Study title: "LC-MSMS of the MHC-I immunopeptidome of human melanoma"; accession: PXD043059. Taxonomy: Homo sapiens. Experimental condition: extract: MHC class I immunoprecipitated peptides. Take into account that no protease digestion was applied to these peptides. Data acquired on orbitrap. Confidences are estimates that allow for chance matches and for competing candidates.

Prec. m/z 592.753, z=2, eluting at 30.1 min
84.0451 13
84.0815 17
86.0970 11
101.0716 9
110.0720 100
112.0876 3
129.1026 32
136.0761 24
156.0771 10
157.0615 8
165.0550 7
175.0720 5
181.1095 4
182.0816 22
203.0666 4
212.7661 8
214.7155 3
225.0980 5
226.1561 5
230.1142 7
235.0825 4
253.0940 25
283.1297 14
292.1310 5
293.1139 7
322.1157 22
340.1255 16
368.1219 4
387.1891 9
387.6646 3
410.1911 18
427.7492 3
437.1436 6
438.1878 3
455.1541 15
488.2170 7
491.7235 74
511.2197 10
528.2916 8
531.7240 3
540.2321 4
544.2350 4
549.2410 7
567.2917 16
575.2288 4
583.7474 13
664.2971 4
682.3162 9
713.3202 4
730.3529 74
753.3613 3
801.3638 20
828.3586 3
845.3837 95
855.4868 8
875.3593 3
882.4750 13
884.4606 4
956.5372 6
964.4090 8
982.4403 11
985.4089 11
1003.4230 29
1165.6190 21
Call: SDHDYRTQY
Certainty: near certain
Chemical formula: C50H69N15O19
Share of listed intensity explained: 69%
Backbone bonds with an ion: 8 of 8
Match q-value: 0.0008
Protein match: Nebulin-related-anchoring protein (NRAP, Q86VF7)
Taxon: Homo sapiens
Order not fixed by the main ion series: none
Ion assignments: y1 at 182.0816 | y4 at 567.2917 | y5 at 730.3529 | y6 at 845.3837 | y7 at 982.4403 | y7 2+ at 491.7235 | y8 2+ at 549.2410 | b2 at 203.0666 | b3 at 340.1255 | b4 at 455.1541 | b6 2+ at 387.6646 | b7 at 875.3593 | b7 2+ at 438.1878 | b8 at 1003.4230 | y2-H2O at 292.1310 | y2-NH3 at 293.1139 | y5-NH3 at 713.3202 | y6-NH3 at 828.3586 | y8-H2O 2+ at 540.2321 | b3-H2O at 322.1157 | b4-H2O at 437.1436 | b8-H2O at 985.4089 | a2 at 175.0720 | prec-H2O 2+ at 583.7474 | internal DH-CO at 225.0980 | internal TQ at 230.1142 | internal DH at 253.0940 | internal DHD at 368.1219 | immonium Q-NH3 at 84.0451 | immonium Q at 101.0716 | immonium H at 110.0720 | immonium R-NH3 at 112.0876 | immonium Y at 136.0761